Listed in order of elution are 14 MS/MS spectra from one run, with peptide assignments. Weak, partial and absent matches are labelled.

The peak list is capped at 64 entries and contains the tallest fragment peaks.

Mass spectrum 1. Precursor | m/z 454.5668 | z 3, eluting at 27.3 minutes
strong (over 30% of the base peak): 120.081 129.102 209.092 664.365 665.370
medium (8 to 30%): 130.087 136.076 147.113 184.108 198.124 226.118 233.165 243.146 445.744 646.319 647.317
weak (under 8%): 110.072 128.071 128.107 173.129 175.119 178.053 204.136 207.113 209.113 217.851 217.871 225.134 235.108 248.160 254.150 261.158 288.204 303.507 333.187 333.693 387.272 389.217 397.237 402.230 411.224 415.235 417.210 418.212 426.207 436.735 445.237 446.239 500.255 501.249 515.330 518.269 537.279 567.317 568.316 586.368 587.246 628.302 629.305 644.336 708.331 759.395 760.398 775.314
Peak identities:
| m/z | ion |
|---|---|
| 175.12 | y1+ |
| 288.20 | y2+ |
| 387.27 | y3+ |
| 515.33 | y4+ |
| 586.37 | y5+ |
| 445.24 | y8++ |
| 587.25 | b5+ |
| 775.31 | b7+ |
| 501.25 | y9-NH3++ |
Top candidate: GEREDTSAQVIR via the M+1 peak - 0.85
Monoisotopic mass: 1359.6743 Da
Matched intensity: 7%
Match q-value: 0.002
Measured neutral mass: 1360.679 Da (M+1 peak)
Residues whose order the peaks leave open: G1-E4, T6-S7

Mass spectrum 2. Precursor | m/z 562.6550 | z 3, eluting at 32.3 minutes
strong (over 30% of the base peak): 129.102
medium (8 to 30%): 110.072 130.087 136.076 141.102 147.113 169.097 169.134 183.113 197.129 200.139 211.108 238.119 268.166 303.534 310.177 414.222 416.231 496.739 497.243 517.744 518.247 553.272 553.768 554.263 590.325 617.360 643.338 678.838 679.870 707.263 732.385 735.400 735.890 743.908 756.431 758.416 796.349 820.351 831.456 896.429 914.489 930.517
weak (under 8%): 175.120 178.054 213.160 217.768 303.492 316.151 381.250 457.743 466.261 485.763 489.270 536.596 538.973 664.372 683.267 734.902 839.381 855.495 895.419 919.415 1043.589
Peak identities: none
Top candidate: unassigned
Measured neutral mass: 1684.943 Da

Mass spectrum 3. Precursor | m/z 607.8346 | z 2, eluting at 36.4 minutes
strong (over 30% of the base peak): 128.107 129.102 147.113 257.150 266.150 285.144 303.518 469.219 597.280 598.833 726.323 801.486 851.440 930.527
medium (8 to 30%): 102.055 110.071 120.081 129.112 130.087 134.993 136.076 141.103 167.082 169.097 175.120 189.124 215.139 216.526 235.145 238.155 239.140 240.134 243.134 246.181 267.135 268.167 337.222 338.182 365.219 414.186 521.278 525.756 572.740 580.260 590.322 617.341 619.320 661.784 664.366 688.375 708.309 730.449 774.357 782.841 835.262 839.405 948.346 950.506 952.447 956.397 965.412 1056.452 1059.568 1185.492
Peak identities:
| m/z | ion |
|---|---|
| 147.11 | y1+ |
| 246.18 | y2+ |
| 730.45 | y7+ |
| 801.49 | y8+ |
| 930.53 | y9+ |
| 1059.57 | y10+ |
| 285.14 | b2+ |
| 414.19 | b3+ |
| 129.10 | y1-H2O+ |
| 130.09 | y1-NH3+ |
| 521.28 | y10-H2O++ |
| 267.14 | b2-H2O+ |
| 128.11 | a1+ |
| 257.15 | a2+ |
| 598.83 | p-H2O++ |
| 102.06 | imm(E) |
| 129.11 | a1+ 13C |
Top candidate: [+42.0106]-LEEAGAKVEVK - 0.85
Monoisotopic mass: 1213.6554 Da
Precursor mass error: -0.6 ppm
Matched intensity: 39%
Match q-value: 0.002
Measured neutral mass: 1213.655 Da
Residues whose order the peaks leave open: G5-E9

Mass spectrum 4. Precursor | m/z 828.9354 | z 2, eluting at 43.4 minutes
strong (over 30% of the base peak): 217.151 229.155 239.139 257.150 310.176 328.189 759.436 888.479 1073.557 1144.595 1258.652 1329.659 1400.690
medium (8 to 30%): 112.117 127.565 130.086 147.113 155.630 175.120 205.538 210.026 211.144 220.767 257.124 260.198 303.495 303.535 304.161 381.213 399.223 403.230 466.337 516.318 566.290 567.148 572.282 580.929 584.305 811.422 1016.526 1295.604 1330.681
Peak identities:
| m/z | ion |
|---|---|
| 175.12 | y1+ |
| 304.16 | y2+ |
| 403.23 | y3+ |
| 516.32 | y4+ |
| 759.44 | y7+ |
| 888.48 | y8+ |
| 1016.53 | y9+ |
| 1073.56 | y10+ |
| 1144.60 | y11+ |
| 1258.65 | y12+ |
| 1329.66 | y13+ |
| 257.15 | b2+ |
| 328.19 | b3+ |
| 399.22 | b4+ |
| 584.31 | b6+ |
| 239.14 | b2-H2O+ |
| 310.18 | b3-H2O+ |
| 381.21 | b4-H2O+ |
| 566.29 | b6-H2O+ |
| 229.16 | a2+ |
| 257.12 | AAN internal |
Top candidate: [+42.0106]-TIAANAGQEGSVIVER - 0.40
Measured neutral mass: 1655.856 Da

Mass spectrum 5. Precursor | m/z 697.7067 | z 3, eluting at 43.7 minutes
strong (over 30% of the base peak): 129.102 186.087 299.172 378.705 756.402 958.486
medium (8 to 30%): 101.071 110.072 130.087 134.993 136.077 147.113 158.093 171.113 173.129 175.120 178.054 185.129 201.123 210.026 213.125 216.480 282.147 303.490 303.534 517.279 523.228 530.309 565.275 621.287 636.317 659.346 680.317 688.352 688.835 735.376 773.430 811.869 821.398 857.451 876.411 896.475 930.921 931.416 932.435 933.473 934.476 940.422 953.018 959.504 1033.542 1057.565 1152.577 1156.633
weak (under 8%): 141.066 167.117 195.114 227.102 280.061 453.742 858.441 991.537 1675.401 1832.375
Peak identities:
| m/z | ion |
|---|---|
| 175.12 | y1+ |
| 530.31 | y5+ |
| 659.35 | y6+ |
| 756.40 | y7+ |
| 378.71 | y7++ |
| 857.45 | y8+ |
| 958.49 | y9+ |
| 1057.57 | y10+ |
| 1156.63 | y11+ |
| 896.48 | y18++ |
| 953.02 | y19++ |
| 186.09 | b2+ |
| 299.17 | b3+ |
| 821.40 | b9+ |
| 934.48 | b10+ |
| 1033.54 | b11+ |
| 517.28 | b11++ |
| 282.15 | b3-NH3+ |
| 158.09 | a2+ |
| 171.11 | AV internal |
| 173.13 | VT-CO internal |
| 185.13 | AI internal |
| 201.12 | VT internal |
| 227.10 | PE internal |
| 110.07 | imm(H) |
Top candidate: NAIAGADHAIVVTTPENAAVR via the M+1 peak - 0.99
Monoisotopic mass: 2089.0916 Da
Matched intensity: 52%
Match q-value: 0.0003
Measured neutral mass: 2090.098 Da (M+1 peak)
Residues whose order the peaks leave open: N1-A2, A4-A9, N17-V20

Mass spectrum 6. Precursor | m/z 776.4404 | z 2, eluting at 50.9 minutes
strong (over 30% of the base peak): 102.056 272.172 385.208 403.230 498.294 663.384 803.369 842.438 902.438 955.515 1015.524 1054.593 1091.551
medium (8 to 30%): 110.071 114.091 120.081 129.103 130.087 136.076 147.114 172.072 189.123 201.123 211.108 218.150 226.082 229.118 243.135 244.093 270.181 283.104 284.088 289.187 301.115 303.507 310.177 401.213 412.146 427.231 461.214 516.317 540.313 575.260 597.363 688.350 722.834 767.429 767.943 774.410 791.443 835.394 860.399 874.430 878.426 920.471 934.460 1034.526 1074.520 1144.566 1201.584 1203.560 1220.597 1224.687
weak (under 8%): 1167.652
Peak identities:
| m/z | ion |
|---|---|
| 272.17 | y2+ |
| 401.21 | y3+ |
| 842.44 | y7+ |
| 955.52 | y8+ |
| 1054.59 | y9+ |
| 1167.65 | y10+ |
| 1224.69 | y11+ |
| 229.12 | b2+ |
| 385.21 | b4+ |
| 498.29 | b5+ |
| 597.36 | b6+ |
| 211.11 | b2-H2O+ |
| 310.18 | b3-H2O+ |
| 114.09 | a1+ |
| 201.12 | a2+ |
| 767.43 | p-H2O++ |
| 270.18 | VGI internal |
| 102.06 | imm(E) |
Top candidate: [+42.0106]-VSVGIVLPTKDEPR - 0.85
Monoisotopic mass: 1550.8668 Da
Precursor mass error: -0.4 ppm
Matched intensity: 36%
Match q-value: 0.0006
Measured neutral mass: 1550.866 Da
Residues whose order the peaks leave open: V1-S2, P8-D11, P13-R14

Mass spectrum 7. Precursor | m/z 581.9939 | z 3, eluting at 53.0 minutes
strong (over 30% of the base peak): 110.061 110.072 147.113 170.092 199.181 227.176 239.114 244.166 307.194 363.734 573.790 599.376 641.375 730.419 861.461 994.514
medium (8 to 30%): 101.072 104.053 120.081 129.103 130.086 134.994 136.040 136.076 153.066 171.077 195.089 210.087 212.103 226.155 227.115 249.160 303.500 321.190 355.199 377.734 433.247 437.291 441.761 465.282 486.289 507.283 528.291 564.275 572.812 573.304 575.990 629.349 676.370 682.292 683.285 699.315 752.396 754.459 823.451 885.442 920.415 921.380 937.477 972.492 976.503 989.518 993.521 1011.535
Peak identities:
| m/z | ion |
|---|---|
| 147.11 | y1+ |
| 244.17 | y2+ |
| 486.29 | y4+ |
| 599.38 | y5+ |
| 730.42 | y6+ |
| 861.46 | y7+ |
| 989.52 | y8+ |
| 528.29 | b4+ |
| 641.38 | b5+ |
| 321.19 | b5++ |
| 754.46 | b6+ |
| 377.73 | b6++ |
| 441.76 | b7++ |
| 507.28 | b8++ |
| 629.35 | b10++ |
| 129.10 | y1-H2O+ |
| 130.09 | y1-NH3+ |
| 226.16 | y2-H2O+ |
| 355.20 | y3-H2O+ |
| 972.49 | y8-NH3+ |
| 433.25 | b7-NH3++ |
| 575.99 | p-NH3+++ |
| 101.07 | imm(Q) |
| 104.05 | imm(M) |
Top candidate: KRNEILQMMLLEPK via the M+1 peak - 0.99
Monoisotopic mass: 1741.9583 Da
Matched intensity: 37%
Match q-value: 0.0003
Measured neutral mass: 1742.960 Da (M+1 peak)
Residues whose order the peaks leave open: K1-E4, L11-E12

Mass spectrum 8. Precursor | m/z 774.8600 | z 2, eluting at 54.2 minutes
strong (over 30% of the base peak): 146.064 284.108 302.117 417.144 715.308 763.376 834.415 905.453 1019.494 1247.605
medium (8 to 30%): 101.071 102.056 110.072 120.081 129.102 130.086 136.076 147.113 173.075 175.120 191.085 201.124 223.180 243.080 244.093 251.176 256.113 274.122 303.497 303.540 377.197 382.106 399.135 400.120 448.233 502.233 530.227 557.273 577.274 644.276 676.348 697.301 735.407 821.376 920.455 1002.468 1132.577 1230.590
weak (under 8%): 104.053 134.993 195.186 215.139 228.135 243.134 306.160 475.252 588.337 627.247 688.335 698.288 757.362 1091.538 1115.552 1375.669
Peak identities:
| m/z | ion |
|---|---|
| 175.12 | y1+ |
| 306.16 | y2+ |
| 377.20 | y3+ |
| 448.23 | y4+ |
| 577.27 | y5+ |
| 676.35 | y6+ |
| 763.38 | y7+ |
| 834.42 | y8+ |
| 905.45 | y9+ |
| 1019.49 | y10+ |
| 1132.58 | y11+ |
| 1247.61 | y12+ |
| 1375.67 | y13+ |
| 688.34 | y13++ |
| 302.12 | b2+ |
| 417.14 | b3+ |
| 530.23 | b4+ |
| 644.28 | b5+ |
| 715.31 | b6+ |
| 1002.47 | y10-NH3+ |
| 1115.55 | y11-NH3+ |
| 1230.59 | y12-NH3+ |
| 284.11 | b2-H2O+ |
| 399.14 | b3-H2O+ |
| 400.12 | b3-NH3+ |
| 627.25 | b5-NH3+ |
| 697.30 | b6-H2O+ |
| 698.29 | b6-NH3+ |
| 146.06 | a1+ |
| 274.12 | a2+ |
| 502.23 | a4+ |
| 228.14 | LN internal |
| 244.09 | QD internal |
| 101.07 | imm(Q) |
| 102.06 | imm(E) |
| 104.05 | imm(M) |
Top candidate: [+42.0106]-MQDLNAASVEAAMR - 0.60
Measured neutral mass: 1547.705 Da

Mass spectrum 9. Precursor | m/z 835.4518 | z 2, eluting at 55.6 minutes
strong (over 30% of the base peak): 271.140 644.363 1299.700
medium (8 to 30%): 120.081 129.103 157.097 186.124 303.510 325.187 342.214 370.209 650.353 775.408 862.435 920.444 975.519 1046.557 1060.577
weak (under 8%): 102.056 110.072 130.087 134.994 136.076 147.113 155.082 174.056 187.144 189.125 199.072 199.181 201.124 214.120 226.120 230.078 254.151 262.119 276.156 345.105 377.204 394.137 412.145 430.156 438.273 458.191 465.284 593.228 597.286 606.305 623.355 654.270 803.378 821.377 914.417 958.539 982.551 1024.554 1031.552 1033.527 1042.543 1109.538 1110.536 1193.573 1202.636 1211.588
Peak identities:
| m/z | ion |
|---|---|
| 147.11 | y1+ |
| 276.16 | y2+ |
| 377.20 | y3+ |
| 644.36 | y6+ |
| 775.41 | y7+ |
| 862.44 | y8+ |
| 975.52 | y9+ |
| 1046.56 | y10+ |
| 1202.64 | y12+ |
| 1299.70 | y13+ |
| 650.35 | y13++ |
| 157.10 | b2+ |
| 271.14 | b3+ |
| 370.21 | b4+ |
| 623.36 | b7+ |
| 130.09 | y1-NH3+ |
| 129.10 | a2+ |
| 342.21 | a4+ |
| 155.08 | PG internal |
| 186.12 | VN-CO internal |
| 201.12 | IS internal |
| 214.12 | VN internal |
| 254.15 | VPG internal |
| 325.19 | PGVA internal |
| 438.27 | PGVAI internal |
| 102.06 | imm(E) |
Top candidate: GVNVPGVAISMPGLTEK via the M+1 peak - 0.50; alternatively GVNVPGVAISMPGITEK via the M+1 peak - 0.50
Leucine and isoleucine cannot be told apart here.
Measured neutral mass: 1668.889 Da (M+1 peak)

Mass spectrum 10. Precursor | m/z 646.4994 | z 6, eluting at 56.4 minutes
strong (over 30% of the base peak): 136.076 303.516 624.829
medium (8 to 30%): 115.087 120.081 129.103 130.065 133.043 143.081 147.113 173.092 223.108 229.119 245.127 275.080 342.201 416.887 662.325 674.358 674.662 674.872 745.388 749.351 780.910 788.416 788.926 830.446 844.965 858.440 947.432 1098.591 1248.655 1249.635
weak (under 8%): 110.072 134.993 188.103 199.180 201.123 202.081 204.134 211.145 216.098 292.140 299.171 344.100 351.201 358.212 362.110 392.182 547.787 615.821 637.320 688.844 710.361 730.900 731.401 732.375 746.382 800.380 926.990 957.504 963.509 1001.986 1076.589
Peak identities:
| m/z | ion |
|---|---|
| 147.11 | y1+ |
| 204.13 | y2+ |
| 351.20 | y3+ |
| 858.44 | y7+ |
| 957.50 | y8+ |
| 547.79 | y9++ |
| 1248.66 | y11+ |
| 624.83 | y11++ |
| 416.89 | y11+++ |
| 674.36 | y12++ |
| 730.90 | y13++ |
| 788.42 | y14++ |
| 844.97 | y15++ |
| 143.08 | b2+ |
| 299.17 | b4+ |
| 800.38 | b8+ |
| 947.43 | b9+ |
| 688.84 | b13++ |
| 745.39 | b14++ |
| 780.91 | b15++ |
| 830.45 | b16++ |
| 129.10 | y1-H2O+ |
| 615.82 | y11-H2O++ |
| 392.18 | b8-NH3++ |
| 1001.99 | b19-H2O++ |
| 115.09 | a2+ |
| 201.12 | LD-CO internal |
| 202.08 | NS internal |
| 229.12 | LD internal |
| 245.13 | PF internal |
| 275.08 | C[+57.0215]N internal |
| 292.14 | PGH internal |
| 342.20 | LDI internal |
| 344.10 | C[+57.0215]NS-H2O internal |
| 358.21 | PFI internal |
| 362.11 | C[+57.0215]NS internal |
| 110.07 | imm(H) |
| 120.08 | imm(F) |
| 133.04 | imm(C(cam)) |
| 136.08 | imm(Y) |
| 731.40 | y13++ 13C |
Top candidate: AAGVKEEDFGKPFIAVC[+57.0215]NSYLDIVPGHVHLQEFGK via the M+2 peak - 0.65; alternatively AAGVKEEDFGKPFIAVC[+57.0215]NSYIDIVPGHVHLQEFGK via the M+2 peak - 0.30
Leucine and isoleucine cannot be told apart here.
Measured neutral mass: 3872.953 Da (M+2 peak)

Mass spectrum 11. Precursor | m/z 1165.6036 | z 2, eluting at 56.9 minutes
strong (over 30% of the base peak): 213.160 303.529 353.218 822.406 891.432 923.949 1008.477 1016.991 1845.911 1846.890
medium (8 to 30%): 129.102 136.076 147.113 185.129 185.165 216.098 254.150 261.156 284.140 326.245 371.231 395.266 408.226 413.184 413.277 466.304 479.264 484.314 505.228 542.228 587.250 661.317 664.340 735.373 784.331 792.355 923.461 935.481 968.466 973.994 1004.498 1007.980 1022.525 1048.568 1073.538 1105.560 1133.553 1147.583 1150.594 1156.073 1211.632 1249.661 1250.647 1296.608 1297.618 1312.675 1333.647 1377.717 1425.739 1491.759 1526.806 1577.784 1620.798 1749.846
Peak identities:
| m/z | ion |
|---|---|
| 147.11 | y1+ |
| 505.23 | y4+ |
| 661.32 | y6+ |
| 792.36 | y7+ |
| 891.43 | y8+ |
| 1004.50 | y9+ |
| 1105.56 | y10+ |
| 1845.91 | y17+ |
| 923.46 | y17++ |
| 213.16 | b2+ |
| 326.25 | b3+ |
| 413.28 | b4+ |
| 484.31 | b5+ |
| 129.10 | y1-H2O+ |
| 395.27 | b4-H2O+ |
| 466.30 | b5-H2O+ |
| 185.17 | a2+ |
Top candidate: VIISAPATNEDITIVMGVNEDK via the M+1 peak - 0.65; alternatively VIISAPATN[+0.9840]EDITIVMGVNEDK - 0.35
Deamidation and a 13C precursor both add about 1 Da.
Measured neutral mass: 2329.193 Da (M+1 peak)

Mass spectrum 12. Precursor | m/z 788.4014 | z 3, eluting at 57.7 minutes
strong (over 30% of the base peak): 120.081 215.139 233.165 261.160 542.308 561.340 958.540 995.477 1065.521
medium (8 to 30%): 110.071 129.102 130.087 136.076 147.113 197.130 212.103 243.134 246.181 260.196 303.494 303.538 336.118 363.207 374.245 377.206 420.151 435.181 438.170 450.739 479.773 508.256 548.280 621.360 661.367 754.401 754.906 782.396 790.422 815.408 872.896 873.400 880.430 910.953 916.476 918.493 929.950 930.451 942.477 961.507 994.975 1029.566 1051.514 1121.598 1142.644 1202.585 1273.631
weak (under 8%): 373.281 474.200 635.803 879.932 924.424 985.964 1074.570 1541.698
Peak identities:
| m/z | ion |
|---|---|
| 147.11 | y1+ |
| 246.18 | y2+ |
| 197.13 | y3++ |
| 561.34 | y5+ |
| 1065.52 | y9+ |
| 1202.59 | y10+ |
| 1273.63 | y11+ |
| 815.41 | y14++ |
| 879.93 | y15++ |
| 930.45 | y16++ |
| 994.98 | y17++ |
| 1051.51 | y18++ |
| 261.16 | b2+ |
| 374.25 | b3+ |
| 129.10 | y1-H2O+ |
| 130.09 | y1-NH3+ |
| 985.96 | y17-H2O++ |
| 233.17 | a2+ |
| 215.14 | IE-CO internal |
| 243.13 | IE internal |
| 474.20 | TEGW internal |
| 110.07 | imm(H) |
| 120.08 | imm(F) |
| 136.08 | imm(Y) |
| 880.43 | y15++ 13C |
| 995.48 | y17++ 13C |
Top candidate: LFIETEGWIAHPYEDPAFVK via the M+1 peak - 0.99
Monoisotopic mass: 2361.1681 Da
Matched intensity: 53%
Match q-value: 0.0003
Measured neutral mass: 2362.182 Da (M+1 peak)
Residues whose order the peaks leave open: L1-F2, G7-I9, P12-D15, P16-A17

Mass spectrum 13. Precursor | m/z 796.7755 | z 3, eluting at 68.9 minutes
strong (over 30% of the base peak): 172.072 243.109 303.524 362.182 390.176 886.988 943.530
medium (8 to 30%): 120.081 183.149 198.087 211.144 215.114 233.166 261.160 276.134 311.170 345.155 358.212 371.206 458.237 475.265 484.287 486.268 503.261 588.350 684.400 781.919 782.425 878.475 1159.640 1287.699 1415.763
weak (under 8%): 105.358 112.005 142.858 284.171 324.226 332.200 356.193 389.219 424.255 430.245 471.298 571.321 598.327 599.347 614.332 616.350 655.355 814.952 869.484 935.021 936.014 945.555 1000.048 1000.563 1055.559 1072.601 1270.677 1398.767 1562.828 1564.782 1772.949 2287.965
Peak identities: none
Top candidate: none found
Measured neutral mass: 2387.305 Da

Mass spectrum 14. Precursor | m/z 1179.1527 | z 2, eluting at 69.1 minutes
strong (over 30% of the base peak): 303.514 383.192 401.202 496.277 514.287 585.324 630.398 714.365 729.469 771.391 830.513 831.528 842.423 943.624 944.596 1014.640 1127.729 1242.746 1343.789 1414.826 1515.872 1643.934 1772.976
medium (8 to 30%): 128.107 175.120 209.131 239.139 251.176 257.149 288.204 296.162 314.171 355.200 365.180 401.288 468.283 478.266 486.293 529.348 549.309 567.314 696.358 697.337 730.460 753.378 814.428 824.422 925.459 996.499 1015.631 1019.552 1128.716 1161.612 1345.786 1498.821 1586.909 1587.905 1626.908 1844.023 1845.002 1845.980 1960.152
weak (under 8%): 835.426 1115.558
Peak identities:
| m/z | ion |
|---|---|
| 175.12 | y1+ |
| 288.20 | y2+ |
| 401.29 | y3+ |
| 529.35 | y4+ |
| 630.40 | y5+ |
| 729.47 | y6+ |
| 830.51 | y7+ |
| 1014.64 | y9+ |
| 1127.73 | y10+ |
| 1242.75 | y11+ |
| 1343.79 | y12+ |
| 1414.83 | y13+ |
| 1515.87 | y14+ |
| 1586.91 | y15+ |
| 1643.93 | y16+ |
| 1772.98 | y17+ |
| 1844.02 | y18+ |
| 257.15 | b2+ |
| 314.17 | b3+ |
| 401.20 | b4+ |
| 514.29 | b5+ |
| 585.32 | b6+ |
| 714.37 | b7+ |
| 771.39 | b8+ |
| 842.42 | b9+ |
| 1115.56 | b12+ |
| 1626.91 | y16-NH3+ |
| 239.14 | b2-H2O+ |
| 296.16 | b3-H2O+ |
| 383.19 | b4-H2O+ |
| 496.28 | b5-H2O+ |
| 567.31 | b6-H2O+ |
| 696.36 | b7-H2O+ |
| 753.38 | b8-H2O+ |
| 824.42 | b9-H2O+ |
| 925.46 | b10-H2O+ |
| 996.50 | b11-H2O+ |
| 128.11 | a1+ |
| 486.29 | a5+ |
| 814.43 | a9+ |
| 1587.91 | y15+ 13C |
Top candidate: [+42.0106]-LTGSLAEGATATDLALTVTQILR - 0.90
Monoisotopic mass: 2356.2850 Da
Precursor mass error: +2.5 ppm
Matched intensity: 78%
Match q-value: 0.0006
Measured neutral mass: 2356.291 Da
Residues whose order the peaks leave open: L1-T2, A15-L16

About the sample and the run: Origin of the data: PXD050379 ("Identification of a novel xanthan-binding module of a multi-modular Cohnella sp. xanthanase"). Taxon: Cohnella sp. Digestion protease: trypsin. Data were collected with HCD fragmentation on Q Exactive HF.